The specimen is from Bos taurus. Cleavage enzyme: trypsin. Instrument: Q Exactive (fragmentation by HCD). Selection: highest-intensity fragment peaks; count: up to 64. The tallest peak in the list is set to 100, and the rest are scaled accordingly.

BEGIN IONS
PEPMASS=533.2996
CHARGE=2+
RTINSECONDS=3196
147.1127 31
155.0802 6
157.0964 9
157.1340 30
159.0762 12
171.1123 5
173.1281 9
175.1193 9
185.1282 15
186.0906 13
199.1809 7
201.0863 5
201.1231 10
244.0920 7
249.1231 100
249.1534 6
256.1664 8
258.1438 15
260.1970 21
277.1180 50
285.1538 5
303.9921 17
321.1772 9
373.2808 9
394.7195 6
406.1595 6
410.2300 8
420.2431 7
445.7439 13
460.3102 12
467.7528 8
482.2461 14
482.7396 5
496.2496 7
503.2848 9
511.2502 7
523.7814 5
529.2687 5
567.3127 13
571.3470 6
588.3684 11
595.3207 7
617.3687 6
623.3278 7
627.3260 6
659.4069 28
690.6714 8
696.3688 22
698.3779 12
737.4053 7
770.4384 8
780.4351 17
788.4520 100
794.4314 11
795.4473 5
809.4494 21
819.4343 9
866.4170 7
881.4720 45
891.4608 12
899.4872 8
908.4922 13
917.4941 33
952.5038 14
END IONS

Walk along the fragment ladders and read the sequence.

Precursor m/z = 533.2996, charge = 2+, neutral mass = 1064.585 Da.

y ions read from the C-terminal end; the starting point is water plus a proton (19.018):
y1 147.1127: +128.0949 = K
y3 321.1772: +174.0645 = a gap consistent with S + S
y4 420.2431: +99.0659 = V
y5 567.3127: +147.0696 = F
y7 737.4053: +170.0926 = maybe A + V, or G + L/I; order not shown
y8 794.4314: +57.0261 = G
y9 881.4720: +87.0406 = S
y10 952.5038: +71.0318 = A
Remaining mass between the last y ion and MH+: 113.09 = L/I

The steps fix LASG<gap 170.0926>FV<gap 174.0645>K, where a mass stands for residues that they leave open. Mass does not tell L from I, so L stands for either.

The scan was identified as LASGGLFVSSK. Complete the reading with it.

170.0926 = GL (calculated 170.106)
174.0645 = SS (calculated 174.064)
Its calculated mass is 1064.587 Da, and the precursor gives 1064.585.

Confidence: 0.99
Assignments: 147.1127 [y1] | 157.1340 [a2] | 185.1282 [b2] | 321.1772 [y3] | 420.2431 [y4] | 467.7528 [y10-H2O^2+] | 567.3127 [y5] | 737.4053 [y7] | 794.4314 [y8] | 881.4720 [y9] | 952.5038 [y10]
Apparently also in the isolation window: TGVLTVASYR, 2+, precursor 533.80. Ions: 159.0762 [b2] | 175.1193 [y1] | 258.1438 [b3] | 496.2496 [y4] | 571.3470 [b6] | 595.3207 [y5] | 696.3688 [y6] | 809.4494 [y7]